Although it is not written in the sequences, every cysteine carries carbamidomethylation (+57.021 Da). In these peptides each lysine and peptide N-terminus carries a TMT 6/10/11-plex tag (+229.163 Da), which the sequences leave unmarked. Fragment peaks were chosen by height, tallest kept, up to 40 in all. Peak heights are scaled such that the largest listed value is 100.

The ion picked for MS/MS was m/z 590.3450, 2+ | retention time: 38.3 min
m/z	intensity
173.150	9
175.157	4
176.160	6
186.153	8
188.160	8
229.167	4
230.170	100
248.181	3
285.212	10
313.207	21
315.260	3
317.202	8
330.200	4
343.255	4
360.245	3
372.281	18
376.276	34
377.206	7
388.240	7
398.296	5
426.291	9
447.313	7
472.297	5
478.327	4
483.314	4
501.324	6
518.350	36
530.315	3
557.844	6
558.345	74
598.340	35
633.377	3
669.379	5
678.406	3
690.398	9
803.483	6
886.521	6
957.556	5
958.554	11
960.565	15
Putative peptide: M(ox)IGDAAK [near certain]
PTMs: oxidation on M1
Monoisotopic mass: 1178.6735 Da
Precursor error: +1.7 ppm
Backbone bonds with an ion: 6 of 6
Peak identities:
173.150	9	n/a
175.157	4	n/a
176.160	6	n/a
186.153	8	n/a
188.160	8	n/a
229.167	4	n/a
230.170	100	tag ion
248.181	3	n/a
285.212	10	n/a
313.207	21	n/a
315.260	3	n/a
317.202	8	n/a
330.200	4	n/a
343.255	4	n/a
360.245	3	n/a
372.281	18	n/a
376.276	34	y1
377.206	7	b1
388.240	7	n/a
398.296	5	n/a
426.291	9	b2-64
447.313	7	y2
472.297	5	n/a
478.327	4	n/a
483.314	4	b3-64
501.324	6	y3-17
518.350	36	y3
530.315	3	n/a
557.844	6	n/a
558.345	74	prec-64(2+)
598.340	35	b4-64
633.377	3	y4
669.379	5	b5-64
678.406	3	n/a
690.398	9	y5
803.483	6	y6
886.521	6	n/a
957.556	5	n/a
958.554	11	n/a
960.565	15	n/a

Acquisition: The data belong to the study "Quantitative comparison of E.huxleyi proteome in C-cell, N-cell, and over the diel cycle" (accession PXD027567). The sample analysed here came from Emiliania huxleyi. The sample was digested using trypsin. Precursors were fragmented using HCD; instrument: Q Exactive HF.